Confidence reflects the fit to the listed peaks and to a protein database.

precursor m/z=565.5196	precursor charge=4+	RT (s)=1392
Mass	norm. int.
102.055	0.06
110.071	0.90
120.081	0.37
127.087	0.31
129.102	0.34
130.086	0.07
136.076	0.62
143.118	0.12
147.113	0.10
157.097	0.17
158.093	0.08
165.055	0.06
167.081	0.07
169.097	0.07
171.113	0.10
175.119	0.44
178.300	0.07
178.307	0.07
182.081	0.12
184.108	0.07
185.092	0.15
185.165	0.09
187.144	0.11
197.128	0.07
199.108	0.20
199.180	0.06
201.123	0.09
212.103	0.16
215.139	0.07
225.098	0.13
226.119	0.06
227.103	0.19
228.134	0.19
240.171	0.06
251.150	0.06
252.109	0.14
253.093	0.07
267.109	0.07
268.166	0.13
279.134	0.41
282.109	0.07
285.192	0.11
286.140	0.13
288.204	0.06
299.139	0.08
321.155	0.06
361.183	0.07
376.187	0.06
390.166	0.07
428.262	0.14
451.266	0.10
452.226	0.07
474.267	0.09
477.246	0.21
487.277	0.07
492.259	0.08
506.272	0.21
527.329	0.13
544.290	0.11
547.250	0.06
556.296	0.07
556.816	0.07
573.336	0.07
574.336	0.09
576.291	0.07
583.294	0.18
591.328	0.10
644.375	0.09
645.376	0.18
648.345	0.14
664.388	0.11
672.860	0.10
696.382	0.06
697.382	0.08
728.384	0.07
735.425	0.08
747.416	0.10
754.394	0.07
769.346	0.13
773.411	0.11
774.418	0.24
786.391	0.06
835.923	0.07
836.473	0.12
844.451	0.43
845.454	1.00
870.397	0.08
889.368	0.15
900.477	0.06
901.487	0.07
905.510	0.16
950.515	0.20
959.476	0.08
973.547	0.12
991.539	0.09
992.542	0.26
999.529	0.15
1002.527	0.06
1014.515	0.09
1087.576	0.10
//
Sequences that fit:
- SPNPEYYGSLHNTAHVM(ox)LGR (0.95)
Elemental formula: C98H147N29O31S; Calculated mass: 2258.0539 Da; Cleavages seen: 10 of 19; Measured neutral mass: 2258.049 Da
Assignments: 102.055 (imm E); 110.071 (imm H); 136.076 (imm Y); 157.097 (a2); 158.093 (y1-NH3); 167.081 (b2-H2O); 175.119 (y1); 185.092 (b2); 282.109 (b3-NH3); 299.139 (b3); 390.166 (internal-PEY); 428.262 (y4-CH4SO); 452.226 (internal-SLHN); 492.259 (y4); 527.329 (y5-CH4SO); 544.290 (y10-CH4SO++); 576.291 (y10++); 591.328 (y5); 664.388 (y6-CH4SO); 728.384 (y6); 735.425 (y7-CH4SO); 754.394 (y14-CH4SO++); 786.391 (y14++); 836.473 (y8-CH4SO); 900.477 (y8); 901.487 (y8 iso1); 950.515 (y9-CH4SO); 1014.515 (y9); 1087.576 (y10-CH4SO)

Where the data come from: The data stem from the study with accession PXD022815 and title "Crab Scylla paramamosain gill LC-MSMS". The sample is from Scylla paramamosain. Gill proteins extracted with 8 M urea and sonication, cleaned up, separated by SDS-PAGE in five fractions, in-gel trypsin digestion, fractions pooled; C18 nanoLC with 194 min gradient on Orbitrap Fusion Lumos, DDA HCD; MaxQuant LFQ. The enzyme used for digestion was trypsin. How were the spectra acquired? On Orbitrap Fusion Lumos, using HCD.